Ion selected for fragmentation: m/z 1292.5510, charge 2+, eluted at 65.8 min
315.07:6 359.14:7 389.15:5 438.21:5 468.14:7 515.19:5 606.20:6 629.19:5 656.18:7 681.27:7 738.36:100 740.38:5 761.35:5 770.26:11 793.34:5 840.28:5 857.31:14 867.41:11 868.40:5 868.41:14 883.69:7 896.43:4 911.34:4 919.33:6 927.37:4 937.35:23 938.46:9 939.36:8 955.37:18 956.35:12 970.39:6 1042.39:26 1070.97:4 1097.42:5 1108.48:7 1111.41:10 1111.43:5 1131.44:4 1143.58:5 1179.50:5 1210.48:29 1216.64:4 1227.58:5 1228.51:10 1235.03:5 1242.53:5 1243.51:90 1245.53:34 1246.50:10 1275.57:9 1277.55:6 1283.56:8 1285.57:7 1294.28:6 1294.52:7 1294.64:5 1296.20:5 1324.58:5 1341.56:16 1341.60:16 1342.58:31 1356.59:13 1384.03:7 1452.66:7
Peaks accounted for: b3 = 389.15, y4-NH3 = 438.21, b5 = 606.20, y6 = 738.36, y7 = 867.41, a8 = 927.37, b8-H2O = 937.35, b8 = 955.37, b9 = 1042.39, b10-H2O = 1111.41, b11-H2O = 1210.48, y22^2 = 1235.03, y11 = 1243.51, y12 = 1356.59
Top candidate: DLC(+57.02)GC(+57.02)YSVSSVLPGC(+47.98)AEPWNHGK
Estimated probability: 40%
Alternatives: anything else - 60%
Precursor neutral mass: 2583.087 Da

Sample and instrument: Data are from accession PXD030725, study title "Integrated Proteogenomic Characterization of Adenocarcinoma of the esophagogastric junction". Sample origin: Homo sapiens. Cleaved with trypsin. Measurements were performed with autoflex as the instrument.